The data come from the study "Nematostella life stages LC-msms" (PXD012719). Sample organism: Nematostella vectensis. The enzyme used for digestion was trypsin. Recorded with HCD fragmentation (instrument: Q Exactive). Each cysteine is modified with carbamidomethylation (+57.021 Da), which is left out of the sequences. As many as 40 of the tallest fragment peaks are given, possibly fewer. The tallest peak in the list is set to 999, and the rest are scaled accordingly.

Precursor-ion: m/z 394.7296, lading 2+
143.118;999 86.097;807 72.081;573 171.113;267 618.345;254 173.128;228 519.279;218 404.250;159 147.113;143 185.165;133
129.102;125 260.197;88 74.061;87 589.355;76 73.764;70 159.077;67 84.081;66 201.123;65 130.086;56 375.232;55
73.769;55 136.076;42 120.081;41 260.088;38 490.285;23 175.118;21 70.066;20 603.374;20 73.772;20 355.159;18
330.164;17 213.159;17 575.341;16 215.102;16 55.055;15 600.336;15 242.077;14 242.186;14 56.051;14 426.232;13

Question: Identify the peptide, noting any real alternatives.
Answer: GLVDGSLK 0.98

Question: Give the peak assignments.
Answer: imm(V) 72.08, imm(K-NH3) 84.08, imm(L/I) 86.10, y1-H2O 129.10, y1-NH3 130.09, a2 143.12, y1 147.11, b2 171.11, internal SL-CO 173.13, internal LV-CO 185.17, internal SL 201.12, internal LV 213.16, internal VD 215.10, internal DGS-H2O 242.08, a3 242.19, internal DGS 260.09, y2 260.20, y4 404.25, y5 519.28, y6-H2O 600.34, y6 618.35

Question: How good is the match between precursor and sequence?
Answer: The calculated value is m/z 394.7293, and the resulting error is +0.9 ppm.

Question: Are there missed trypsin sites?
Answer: Missed cleavages: none.

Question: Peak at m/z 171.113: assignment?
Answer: The ion at m/z 171.113 is b2, corresponding to the first 2 residues (GL), charge 1+.